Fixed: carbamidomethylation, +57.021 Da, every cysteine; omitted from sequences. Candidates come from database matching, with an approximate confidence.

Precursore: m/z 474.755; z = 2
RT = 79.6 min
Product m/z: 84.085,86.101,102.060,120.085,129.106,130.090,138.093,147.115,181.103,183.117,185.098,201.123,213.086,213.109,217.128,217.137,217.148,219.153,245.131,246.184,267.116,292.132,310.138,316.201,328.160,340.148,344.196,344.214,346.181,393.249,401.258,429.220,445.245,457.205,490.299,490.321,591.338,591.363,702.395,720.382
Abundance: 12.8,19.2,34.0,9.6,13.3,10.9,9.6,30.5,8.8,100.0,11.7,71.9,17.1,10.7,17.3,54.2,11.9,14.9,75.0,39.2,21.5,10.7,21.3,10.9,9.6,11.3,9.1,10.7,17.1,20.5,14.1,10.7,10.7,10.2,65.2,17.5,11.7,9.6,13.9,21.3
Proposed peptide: EVETPFVK
Estimated probability: 80%
Could also be: DIETPFVK 20%
The fragments do not clearly separate these candidates.
What each peak is for the leading candidate:
- y1+ +K, 147.115
- y2+ +V, 246.184
- y3+ +F, 393.249
- y4+ +P, 490.299
- y5+ +T, 591.338
- y6+ +E, 720.382
- y6-H2O+, 702.395
- b3-H2O+, 340.148
- a2+, 201.123
- int PFV, 344.196
- int TPFV, 445.245

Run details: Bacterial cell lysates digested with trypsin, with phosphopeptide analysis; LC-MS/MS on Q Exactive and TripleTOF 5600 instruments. Recorded for this sample: organism: Helicobacter pylori. Peptides were generated by digestion with trypsin.